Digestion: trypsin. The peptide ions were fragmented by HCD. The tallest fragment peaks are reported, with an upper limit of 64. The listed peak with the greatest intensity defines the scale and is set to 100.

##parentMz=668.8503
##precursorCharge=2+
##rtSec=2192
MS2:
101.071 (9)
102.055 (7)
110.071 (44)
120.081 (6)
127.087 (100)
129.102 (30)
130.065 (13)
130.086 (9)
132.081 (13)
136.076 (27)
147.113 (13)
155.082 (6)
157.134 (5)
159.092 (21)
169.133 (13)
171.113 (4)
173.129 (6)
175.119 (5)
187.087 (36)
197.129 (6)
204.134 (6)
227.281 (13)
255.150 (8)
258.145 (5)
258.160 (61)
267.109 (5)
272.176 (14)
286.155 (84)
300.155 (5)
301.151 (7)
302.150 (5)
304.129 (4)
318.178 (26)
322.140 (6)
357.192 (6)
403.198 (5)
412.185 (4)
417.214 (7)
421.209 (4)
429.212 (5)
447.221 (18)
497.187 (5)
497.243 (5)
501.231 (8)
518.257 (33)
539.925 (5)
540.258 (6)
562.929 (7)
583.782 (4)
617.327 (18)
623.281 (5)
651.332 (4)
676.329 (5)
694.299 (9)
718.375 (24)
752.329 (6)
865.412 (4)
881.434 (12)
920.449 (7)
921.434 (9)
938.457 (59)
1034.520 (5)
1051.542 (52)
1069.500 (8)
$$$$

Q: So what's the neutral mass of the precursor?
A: Mass (neutral) 1335.686 Da, computed as (m/z − 1.00728) × 2.

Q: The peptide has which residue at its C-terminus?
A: K, lysine.

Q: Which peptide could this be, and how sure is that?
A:
1. VWLGYTVAENGK	99%

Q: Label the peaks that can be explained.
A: 102.055 imm(E) | 129.102 y1-H2O | 130.086 y1-NH3 | 136.076 imm(Y) | 147.113 y1 | 159.092 imm(W) | 171.113 LG internal | 204.134 y2 | 258.160 a2 | 286.155 b2 | 300.155 VAE internal | 301.151 y3-NH3 | 304.129 GYT-H2O internal | 318.178 y3 | 322.140 GYT internal | 357.192 WLG internal | 421.209 GYTV internal | 429.212 y4-H2O | 447.221 y4 | 501.231 y5-NH3 | 518.257 y5 | 617.327 y6 | 718.375 y7 | 881.434 y8 | 920.449 y9-H2O | 921.434 y9-NH3 | 938.457 y9 | 1034.520 y10-NH3 | 1051.542 y10

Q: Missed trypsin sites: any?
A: The peptide contains none.